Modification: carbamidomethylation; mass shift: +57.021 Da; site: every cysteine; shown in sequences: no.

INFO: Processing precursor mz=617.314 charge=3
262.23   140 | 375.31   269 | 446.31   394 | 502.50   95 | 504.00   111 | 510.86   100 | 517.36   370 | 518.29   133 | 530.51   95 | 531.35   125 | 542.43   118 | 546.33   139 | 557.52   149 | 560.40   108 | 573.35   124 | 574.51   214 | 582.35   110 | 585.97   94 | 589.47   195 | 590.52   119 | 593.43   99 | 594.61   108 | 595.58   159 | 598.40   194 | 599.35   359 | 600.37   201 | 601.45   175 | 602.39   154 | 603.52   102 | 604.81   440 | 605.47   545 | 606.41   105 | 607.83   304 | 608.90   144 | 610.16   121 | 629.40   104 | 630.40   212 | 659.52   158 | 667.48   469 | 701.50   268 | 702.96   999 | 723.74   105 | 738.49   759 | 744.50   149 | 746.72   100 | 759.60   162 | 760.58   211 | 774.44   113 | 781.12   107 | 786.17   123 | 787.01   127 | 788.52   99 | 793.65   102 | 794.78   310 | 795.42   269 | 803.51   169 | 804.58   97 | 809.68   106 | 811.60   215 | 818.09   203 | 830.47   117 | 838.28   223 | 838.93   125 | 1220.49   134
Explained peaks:
262.23 y2+
375.31 y3+
446.31 y4+
517.36 y5+
630.40 y6+
759.60 y7+
830.47 y8+
811.60 y15++
510.86 b9++
546.33 b10++
1220.49 b11+
667.48 b12++
702.96 b13++
738.49 b14++
794.78 b15++
786.17 b15-H2O++
518.29 y5+ 13C
Best hit: DIENFSSNIAELAALSR
Chance of being right: 99%
Formula: C79H128N22O29; Backbone bonds with an ion: 8 of 16; Residues the ladder does not order: D1-I2, E3-I9, S16-R17

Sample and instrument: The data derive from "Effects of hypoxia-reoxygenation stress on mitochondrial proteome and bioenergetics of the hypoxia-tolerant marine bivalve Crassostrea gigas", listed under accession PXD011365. This sample is of Magallana gigas origin. Sample conditions: material: gill mitochondria; extract: phosphoprotein-enriched mitochondrial proteins. The peptides result from digestion with trypsin. The fragment scans are low resolution (about ±0.5 m/z).